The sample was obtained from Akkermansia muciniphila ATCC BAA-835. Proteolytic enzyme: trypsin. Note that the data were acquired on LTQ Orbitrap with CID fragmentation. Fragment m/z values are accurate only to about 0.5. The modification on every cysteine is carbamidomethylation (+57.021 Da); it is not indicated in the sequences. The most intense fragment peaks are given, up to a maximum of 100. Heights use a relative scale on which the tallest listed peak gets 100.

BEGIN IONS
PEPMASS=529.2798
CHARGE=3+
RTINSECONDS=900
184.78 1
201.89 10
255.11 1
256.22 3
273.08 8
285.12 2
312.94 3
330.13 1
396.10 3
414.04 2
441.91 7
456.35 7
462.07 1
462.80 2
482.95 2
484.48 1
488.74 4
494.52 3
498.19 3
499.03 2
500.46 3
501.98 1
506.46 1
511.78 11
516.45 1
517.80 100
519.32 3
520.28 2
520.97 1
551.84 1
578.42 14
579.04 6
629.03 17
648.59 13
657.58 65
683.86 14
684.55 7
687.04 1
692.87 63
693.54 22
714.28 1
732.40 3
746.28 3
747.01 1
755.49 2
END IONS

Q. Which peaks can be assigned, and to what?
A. 441.91 -> y_7^2, 578.42 -> y_9^2 +CI, 629.03 -> y_10^2 +T, 657.58 -> y_11^2 +G, 692.87 -> y_12^2 +A, 500.46 -> y_13^3 +N, 201.89 -> b_2 +SN, 273.08 -> b_3 +A, 683.86 -> y_12-18^2, 648.59 -> y_11-18^2 or b_12-17^2

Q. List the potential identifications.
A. SNAGTCINQRPIVR, near certain, 99%

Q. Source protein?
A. DNA-directed RNA polymerase subunit beta (rpoB, B2UQY2), residues 707 to 720.

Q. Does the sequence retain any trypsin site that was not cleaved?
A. No.